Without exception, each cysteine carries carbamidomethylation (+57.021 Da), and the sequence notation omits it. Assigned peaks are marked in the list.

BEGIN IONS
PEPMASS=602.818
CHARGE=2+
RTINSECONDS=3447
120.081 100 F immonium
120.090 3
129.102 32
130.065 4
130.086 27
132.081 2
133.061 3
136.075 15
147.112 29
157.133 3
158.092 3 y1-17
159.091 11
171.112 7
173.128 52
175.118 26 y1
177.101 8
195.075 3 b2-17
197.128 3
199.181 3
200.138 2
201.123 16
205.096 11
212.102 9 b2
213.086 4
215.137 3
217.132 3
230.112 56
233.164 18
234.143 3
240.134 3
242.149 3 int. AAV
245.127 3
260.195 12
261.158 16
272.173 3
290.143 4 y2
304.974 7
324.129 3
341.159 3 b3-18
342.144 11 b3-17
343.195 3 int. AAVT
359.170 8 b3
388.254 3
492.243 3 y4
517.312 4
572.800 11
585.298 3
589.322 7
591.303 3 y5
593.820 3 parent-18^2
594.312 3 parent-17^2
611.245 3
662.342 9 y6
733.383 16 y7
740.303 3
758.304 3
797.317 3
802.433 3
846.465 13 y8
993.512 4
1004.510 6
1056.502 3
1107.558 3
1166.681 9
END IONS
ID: NPFLAAVTTN[Deamidated]R (near certain)
Modified residues: deamidation on N10 | Elemental formula: C53H85N15O17 | Monoisotopic mass: 1203.6248 Da | Backbone bonds with an ion: 8 of 10 | Organism: Mus musculus

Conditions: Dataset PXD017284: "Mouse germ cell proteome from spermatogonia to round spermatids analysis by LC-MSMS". This sample is of Mus musculus origin. Experimental condition: material: male germ cells; fraction: fraction 3. Digestion: trypsin. Spectra were recorded on Q Exactive HF using HCD fragmentation.